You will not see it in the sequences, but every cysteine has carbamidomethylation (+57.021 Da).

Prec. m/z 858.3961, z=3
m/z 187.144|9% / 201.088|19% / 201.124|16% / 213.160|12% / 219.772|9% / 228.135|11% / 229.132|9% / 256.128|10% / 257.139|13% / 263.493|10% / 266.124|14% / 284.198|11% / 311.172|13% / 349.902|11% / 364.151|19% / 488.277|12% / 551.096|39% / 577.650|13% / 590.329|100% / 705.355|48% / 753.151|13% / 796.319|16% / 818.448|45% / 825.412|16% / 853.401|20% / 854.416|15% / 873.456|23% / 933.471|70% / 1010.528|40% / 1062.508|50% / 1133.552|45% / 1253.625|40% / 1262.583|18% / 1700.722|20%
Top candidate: LQQHQSMPGTMAEAEDLDGGTLSR with an M+1 precursor
Reliability: 80%
Neutral mass: 2572.166 Da (M+1 peak)
Matched peaks: {"int(AE)": 201.09, "int(LS)": 201.12, "int(PGT)": 256.13, "int(QH)": 266.12, "y(6)": 590.33, "y(7)": 705.36, "y(8)": 818.45, "a(7)": 825.41, "b(7)": 853.40, "y(9)": 933.47, "y(10)": 1062.51, "y(11)": 1133.55, "y(12)": 1262.58}

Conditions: Taxon: Homo sapiens. Sample details: material: colon mucosa biopsy; clinical group: rheumatoid arthritis, gastrointestinal healthy; method: label-free LC-MS/MS, Q Exactive Plus, positive DDA. Digestion enzyme: trypsin. The experiment used HCD for fragmentation.